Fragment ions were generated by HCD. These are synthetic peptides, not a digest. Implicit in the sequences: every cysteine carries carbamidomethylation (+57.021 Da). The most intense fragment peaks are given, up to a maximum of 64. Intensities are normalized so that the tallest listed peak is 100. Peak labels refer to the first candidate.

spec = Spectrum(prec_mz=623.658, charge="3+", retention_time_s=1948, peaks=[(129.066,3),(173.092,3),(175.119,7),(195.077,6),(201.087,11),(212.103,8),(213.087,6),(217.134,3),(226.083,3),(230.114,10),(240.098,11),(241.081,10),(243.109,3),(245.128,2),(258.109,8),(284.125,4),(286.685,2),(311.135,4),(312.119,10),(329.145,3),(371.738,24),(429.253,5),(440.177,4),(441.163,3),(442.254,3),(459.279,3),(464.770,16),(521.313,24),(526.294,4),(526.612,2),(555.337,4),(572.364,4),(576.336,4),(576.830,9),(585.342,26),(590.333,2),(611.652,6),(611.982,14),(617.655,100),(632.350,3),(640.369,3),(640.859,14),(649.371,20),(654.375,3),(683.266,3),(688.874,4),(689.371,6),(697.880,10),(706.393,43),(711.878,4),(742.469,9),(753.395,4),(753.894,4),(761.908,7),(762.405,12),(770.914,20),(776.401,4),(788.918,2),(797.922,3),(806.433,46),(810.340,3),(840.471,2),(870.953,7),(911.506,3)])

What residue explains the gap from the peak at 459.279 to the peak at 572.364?
Here the gap is 113.085, a match for leucine or isoleucine (L/I) with its residue mass of 113.084.

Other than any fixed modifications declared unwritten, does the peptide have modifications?
No.

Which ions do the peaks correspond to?
175.119 is y1 +R, 459.279 is y4 +AGR, 572.364 is y5 +L, 286.685 is y5²⁺, 742.469 is y7 +AV, 371.738 is y7²⁺, 429.253 is y8²⁺ +D, 464.770 is y9²⁺ +A, 521.313 is y10²⁺ +L, 585.342 is y11²⁺ +Q, 649.371 is y12²⁺ +Q, 706.393 is y13²⁺ +N, 770.914 is y14²⁺ +E, 806.433 is y15²⁺ +A, 870.953 is y16²⁺ +E, 258.109 is b2 +QE, 329.145 is b3 +A, 442.254 is y4-NH3, 555.337 is y5-NH3, 840.471 is y8-NH3, 911.506 is y9-NH3, 576.336 is y11-H2O²⁺, 576.830 is y11-NH3²⁺, 640.369 is y12-H2O²⁺, 640.859 is y12-NH3²⁺, 697.880 is y13-NH3²⁺, 761.908 is y14-H2O²⁺, 762.405 is y14-NH3²⁺, 797.922 is y15-NH3²⁺, 240.098 is b2-H2O, 241.081 is b2-NH3, 311.135 is b3-H2O, 312.119 is b3-NH3, 440.177 is b4-H2O, 441.163 is b4-NH3, 683.266 is b6-NH3, 810.340 is b7-H2O, 230.114 is a2, 617.655 is prec-H2O³⁺, 129.066 is int AG, 173.092 is int EA-CO, 201.087 is int EA, 243.109 is int NQ

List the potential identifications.
QEAENQQLADAVLAGRR (almost certain, 99%)

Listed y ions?
y1, y4, y5, y7, y8, y9, y10, y11, y12, y13, y14, y15 and y16.

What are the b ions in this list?
b2 and b3.